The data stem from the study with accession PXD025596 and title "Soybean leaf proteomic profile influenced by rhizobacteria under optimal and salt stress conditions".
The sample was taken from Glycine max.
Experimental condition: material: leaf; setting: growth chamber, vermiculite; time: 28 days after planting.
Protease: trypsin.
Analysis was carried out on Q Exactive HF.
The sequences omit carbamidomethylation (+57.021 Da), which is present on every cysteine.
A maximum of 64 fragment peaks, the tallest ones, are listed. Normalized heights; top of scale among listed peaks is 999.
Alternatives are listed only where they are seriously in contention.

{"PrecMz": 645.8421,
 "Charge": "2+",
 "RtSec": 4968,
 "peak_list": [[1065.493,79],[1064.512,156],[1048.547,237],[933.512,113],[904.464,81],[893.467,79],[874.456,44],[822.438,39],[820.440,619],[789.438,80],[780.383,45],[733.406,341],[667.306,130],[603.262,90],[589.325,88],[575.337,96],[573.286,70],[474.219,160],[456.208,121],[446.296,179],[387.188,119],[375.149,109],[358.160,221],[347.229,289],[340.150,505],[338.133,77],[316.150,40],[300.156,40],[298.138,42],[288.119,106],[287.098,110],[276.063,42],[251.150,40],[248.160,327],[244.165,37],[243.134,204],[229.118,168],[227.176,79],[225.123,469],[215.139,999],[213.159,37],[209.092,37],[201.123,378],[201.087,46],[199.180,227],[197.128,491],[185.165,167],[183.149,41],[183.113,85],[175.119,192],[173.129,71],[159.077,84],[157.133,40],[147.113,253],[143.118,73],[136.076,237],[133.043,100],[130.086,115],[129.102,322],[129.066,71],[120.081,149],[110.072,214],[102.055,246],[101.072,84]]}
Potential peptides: {"ELDLSSAEVVTK": 0.99}
PTMs: none
Calculated monoisotopic mass: 1289.6715 Da
Mass error: -1.4 ppm
Intensity explained: 63%
Measured neutral mass: 1289.670 Da
Assignments: 147.11: y1; 248.16: y2; 347.23: y3; 446.30: y4; 575.34: y5; 733.41: y7; 820.44: y8; 1048.55: y10; 243.13: b2; 358.16: b3; 129.10: y1-H2O; 130.09: y1-NH3; 225.12: b2-H2O; 340.15: b3-H2O; 102.06: a1; 215.14: a2; 159.08: SA internal; 173.13: LS-CO internal; 183.11: LS-H2O internal; 201.09: AE internal; 201.12: LS internal; 229.12: LD internal; 288.12: SAE internal; 298.14: DLS-H2O internal; 300.16: AEV internal; 316.15: DLS internal; 375.15: SSAE internal; 387.19: SAEV internal